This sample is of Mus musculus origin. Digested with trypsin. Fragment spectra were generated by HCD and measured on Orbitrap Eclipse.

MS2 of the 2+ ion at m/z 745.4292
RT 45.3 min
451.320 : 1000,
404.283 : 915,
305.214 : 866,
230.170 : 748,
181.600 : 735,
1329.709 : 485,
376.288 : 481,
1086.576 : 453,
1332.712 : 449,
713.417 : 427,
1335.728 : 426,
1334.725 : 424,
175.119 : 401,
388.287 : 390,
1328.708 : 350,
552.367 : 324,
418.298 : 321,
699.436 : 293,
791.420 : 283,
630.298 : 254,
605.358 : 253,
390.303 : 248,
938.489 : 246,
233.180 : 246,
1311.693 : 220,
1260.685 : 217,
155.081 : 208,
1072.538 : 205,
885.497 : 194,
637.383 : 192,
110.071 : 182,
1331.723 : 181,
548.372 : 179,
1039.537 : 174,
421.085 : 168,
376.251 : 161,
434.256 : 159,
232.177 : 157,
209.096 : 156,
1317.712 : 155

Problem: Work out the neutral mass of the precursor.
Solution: The calculation (m/z − 1.00728) × 2 returns 1488.844 Da.

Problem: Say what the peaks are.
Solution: 451.32 [y1] | 404.28 [b1] | 305.21 [intact tag] | 376.29 [a1] | 1086.58 [y7] | 552.37 [y2] | 699.44 [y3] | 791.42 [b5] | 605.36 [b3] | 938.49 [b6] | 885.50 [y5] | 1039.54 [b7]

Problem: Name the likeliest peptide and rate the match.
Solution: (+304.21)-VSNGEFTK(+304.21)
P(correct): 0.99

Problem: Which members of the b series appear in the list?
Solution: b1, b3, b5, b6 and b7.

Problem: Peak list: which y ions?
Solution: y1, y2, y3, y5 and y7.

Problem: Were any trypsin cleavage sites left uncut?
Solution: Zero missed sites.

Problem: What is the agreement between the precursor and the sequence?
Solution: The calculated m/z is 745.4289, so the error is +0.3 ppm.